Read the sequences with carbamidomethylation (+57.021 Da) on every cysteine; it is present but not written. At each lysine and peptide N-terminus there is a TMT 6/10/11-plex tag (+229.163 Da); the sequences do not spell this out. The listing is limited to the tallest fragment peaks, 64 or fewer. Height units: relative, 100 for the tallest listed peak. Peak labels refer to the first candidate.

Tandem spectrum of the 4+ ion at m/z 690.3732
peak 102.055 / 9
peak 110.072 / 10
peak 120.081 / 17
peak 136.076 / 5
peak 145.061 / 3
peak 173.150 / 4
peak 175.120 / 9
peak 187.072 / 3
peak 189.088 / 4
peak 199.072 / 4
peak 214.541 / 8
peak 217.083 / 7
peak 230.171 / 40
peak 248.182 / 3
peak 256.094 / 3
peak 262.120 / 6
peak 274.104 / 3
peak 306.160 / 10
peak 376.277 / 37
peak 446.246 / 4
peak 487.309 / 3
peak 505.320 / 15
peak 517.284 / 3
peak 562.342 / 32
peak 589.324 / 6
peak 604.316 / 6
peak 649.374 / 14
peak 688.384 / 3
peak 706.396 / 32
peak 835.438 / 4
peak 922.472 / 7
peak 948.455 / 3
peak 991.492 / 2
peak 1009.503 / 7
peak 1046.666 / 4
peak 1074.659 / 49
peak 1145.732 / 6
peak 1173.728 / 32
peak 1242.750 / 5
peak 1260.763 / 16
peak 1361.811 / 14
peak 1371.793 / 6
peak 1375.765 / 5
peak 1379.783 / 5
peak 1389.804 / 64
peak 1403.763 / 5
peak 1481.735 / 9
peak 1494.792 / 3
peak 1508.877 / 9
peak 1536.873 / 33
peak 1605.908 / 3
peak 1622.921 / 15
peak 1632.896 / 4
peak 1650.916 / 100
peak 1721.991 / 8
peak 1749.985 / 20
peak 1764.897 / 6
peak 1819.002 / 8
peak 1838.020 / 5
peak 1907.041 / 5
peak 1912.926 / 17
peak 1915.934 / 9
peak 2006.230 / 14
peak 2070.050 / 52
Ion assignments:
376.277  y1
505.320  y2
562.342  y3
649.374  y4
706.396  y5
835.438  y6
922.472  y7
1009.503  y8
446.246  b2
517.284  b3
604.316  b4
1074.659  b6
1173.728  b7
1260.763  b8
1389.804  b9
1536.873  b10
1650.916  b11
1749.985  b12
487.309  y2-H2O
688.384  y5-H2O
991.492  y8-H2O
1242.750  b8-H2O
1371.793  b9-H2O
1632.896  b11-H2O
1819.002  b13-H2O
1046.666  a6
1145.732  a7
1361.811  a9
1508.877  a10
1622.921  a11
1721.991  a12
145.061  int. GS
187.072  int. EG
189.088  int. SE-CO
199.072  int. SE-H2O
217.083  int. SE
256.094  int. SEG-H2O
262.120  int. FN
274.104  int. SEG
102.055  imm E
120.081  imm F
230.171  tag ion
Proposed sequence: SEASLKVSEFNVSSEGSGEK, probability 0.99
Mods: only the fixed ones; Formula: C110[13C]12H199N26[15N]3O42; Precursor error: -0.1 ppm; Bonds covered: 17 of 19; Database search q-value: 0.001; Source protein: U3 small nucleolar RNA-associated protein 14 homolog A (UTP14A, Q9BVJ6); Residues: 65-84; Stretches of unproven order: S1-E2, L5-K6

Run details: Organism(s): Homo sapiens. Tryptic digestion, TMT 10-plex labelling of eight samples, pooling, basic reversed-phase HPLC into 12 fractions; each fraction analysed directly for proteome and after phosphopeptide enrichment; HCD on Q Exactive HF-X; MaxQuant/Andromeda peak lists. Cleaved with trypsin. Measurements were performed with Q Exactive HF-X as the instrument. Multiply charged fragments may be listed at their singly charged m/z, since the data were charge-deconvoluted.